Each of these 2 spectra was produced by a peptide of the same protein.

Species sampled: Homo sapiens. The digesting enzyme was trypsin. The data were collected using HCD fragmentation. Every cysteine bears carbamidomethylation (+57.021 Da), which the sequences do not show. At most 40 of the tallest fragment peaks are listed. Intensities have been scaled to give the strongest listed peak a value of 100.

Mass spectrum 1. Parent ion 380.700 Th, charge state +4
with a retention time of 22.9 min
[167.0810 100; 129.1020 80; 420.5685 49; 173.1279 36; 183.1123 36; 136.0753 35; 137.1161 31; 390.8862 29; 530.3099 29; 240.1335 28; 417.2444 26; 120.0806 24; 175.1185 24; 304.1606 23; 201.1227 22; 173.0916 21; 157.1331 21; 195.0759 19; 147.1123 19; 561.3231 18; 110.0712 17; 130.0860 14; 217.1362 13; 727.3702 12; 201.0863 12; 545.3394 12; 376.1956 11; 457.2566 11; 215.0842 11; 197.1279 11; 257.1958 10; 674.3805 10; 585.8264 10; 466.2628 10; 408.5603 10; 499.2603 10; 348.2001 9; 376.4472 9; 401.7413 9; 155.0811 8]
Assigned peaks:
* 175.12 = y1 +R
* 304.16 = y2 +E
* 417.24 = y3 +I
* 545.34 = y4 +K
* 674.38 = y5 +E
* 401.74 = y6++ +K
* 466.26 = y7++ +E
* 530.31 = y8++ +K
* 420.57 = y10+++ +AE
* 457.26 = y7-H2O++
* 585.83 = y9-H2O++
* 376.20 = precursor-H2O++++
* 376.45 = precursor-H2O++++ isotope
Candidate: EMAEKEKEKIER (prob. 0.99)

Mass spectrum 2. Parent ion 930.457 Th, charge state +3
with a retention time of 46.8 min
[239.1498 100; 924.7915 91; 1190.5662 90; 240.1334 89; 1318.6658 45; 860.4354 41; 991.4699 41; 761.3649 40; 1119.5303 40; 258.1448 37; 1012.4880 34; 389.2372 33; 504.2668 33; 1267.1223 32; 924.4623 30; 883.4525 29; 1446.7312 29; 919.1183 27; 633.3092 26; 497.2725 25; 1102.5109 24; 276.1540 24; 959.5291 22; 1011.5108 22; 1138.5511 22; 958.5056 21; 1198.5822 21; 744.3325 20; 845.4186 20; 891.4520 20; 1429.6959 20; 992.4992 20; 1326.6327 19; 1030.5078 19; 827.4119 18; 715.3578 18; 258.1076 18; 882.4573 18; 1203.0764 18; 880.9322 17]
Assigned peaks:
* 276.15 = y2 +EK
* 389.24 = y3 +L
* 504.27 = y4 +D
* 633.31 = y5 +E
* 761.36 = y6 +Q
* 860.44 = y7 +V
* 991.47 = y8 +M
* 1119.53 = y9 +Q
* 1190.57 = y10 +A
* 1318.67 = y11 +K
* 1446.73 = y12 +Q
* 880.93 = y14++ +WQ
* 1030.51 = y17++ +AVE
* 1138.55 = y19++ +SE
* 1203.08 = y20++ +E
* 1267.12 = y21++ +K
* 258.14 = y2-H2O
* 744.33 = y6-NH3
* 1102.51 = y9-NH3
* 1429.70 = y12-NH3
* 715.36 = y12-NH3++
* 239.15 = b2-H2O
* 240.13 = b2-NH3
* 497.27 = b4-NH3
* 882.46 = b8-H2O
* 883.45 = b8-NH3
* 1011.51 = b9-H2O
* 1012.49 = b9-NH3
* 1198.58 = b10-NH3
* 1326.63 = b11-NH3
* 827.41 = b14-NH3++
* 891.45 = b15-NH3++
* 924.46 = precursor-H2O+++
* 924.79 = precursor-NH3+++
* 258.11 = int QE
Candidate: QKKESEAVEWQQKAQMVQEDLEK (prob. 0.90)

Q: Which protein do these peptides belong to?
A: Moesin (MSN, P26038).

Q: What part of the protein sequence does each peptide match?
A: EMAEKEKEKIER (331-342), QKKESEAVEWQQKAQMVQEDLEK (436-458).

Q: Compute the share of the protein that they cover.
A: The protein has 577 residues and they cover 35 of them (6%).